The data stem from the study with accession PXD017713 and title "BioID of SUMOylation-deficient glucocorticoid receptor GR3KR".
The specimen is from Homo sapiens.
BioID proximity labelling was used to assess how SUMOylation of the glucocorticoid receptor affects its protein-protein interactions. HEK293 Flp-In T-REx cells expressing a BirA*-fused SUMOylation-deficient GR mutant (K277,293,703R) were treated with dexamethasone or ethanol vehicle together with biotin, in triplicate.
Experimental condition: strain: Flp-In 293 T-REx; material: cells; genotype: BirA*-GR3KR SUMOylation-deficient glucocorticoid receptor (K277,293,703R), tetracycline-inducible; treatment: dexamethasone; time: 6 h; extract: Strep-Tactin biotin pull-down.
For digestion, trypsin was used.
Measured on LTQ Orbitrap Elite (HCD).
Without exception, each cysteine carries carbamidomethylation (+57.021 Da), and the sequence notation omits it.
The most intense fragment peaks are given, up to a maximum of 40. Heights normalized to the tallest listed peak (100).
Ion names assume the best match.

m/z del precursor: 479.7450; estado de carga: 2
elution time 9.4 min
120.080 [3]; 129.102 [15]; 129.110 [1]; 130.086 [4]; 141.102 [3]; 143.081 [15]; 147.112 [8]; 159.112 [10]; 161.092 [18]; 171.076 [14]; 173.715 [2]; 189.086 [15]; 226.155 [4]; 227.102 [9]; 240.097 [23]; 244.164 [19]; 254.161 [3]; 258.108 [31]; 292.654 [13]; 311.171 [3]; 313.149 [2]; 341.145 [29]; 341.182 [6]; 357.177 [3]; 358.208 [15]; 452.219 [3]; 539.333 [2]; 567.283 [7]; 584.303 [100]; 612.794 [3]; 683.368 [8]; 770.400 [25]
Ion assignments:
| m/z | ion |
|---|---|
| 147.112 | y1 |
| 244.164 | y2 |
| 358.208 | y3 |
| 584.303 | y5 |
| 292.654 | y5^2+ |
| 683.368 | y6 |
| 770.400 | y7 |
| 189.086 | b2 |
| 129.102 | y1-H2O |
| 130.086 | y1-NH3 |
| 226.155 | y2-H2O |
| 341.182 | y3-NH3 |
| 171.076 | b2-H2O |
| 258.108 | b3-H2O |
| 357.177 | b4-H2O |
| 161.092 | a2 |
| 227.102 | PE internal |
| 341.145 | PEN internal |
Possible identities:
- STSVPENPK [99%]
Mods: none; Elemental formula: C40H67N11O16; Error: -1.3 ppm; Explained intensity: 81%; Species: Homo sapiens; Observed mass: 957.475 Da; Order taken from the database: S1-T2, P5-E6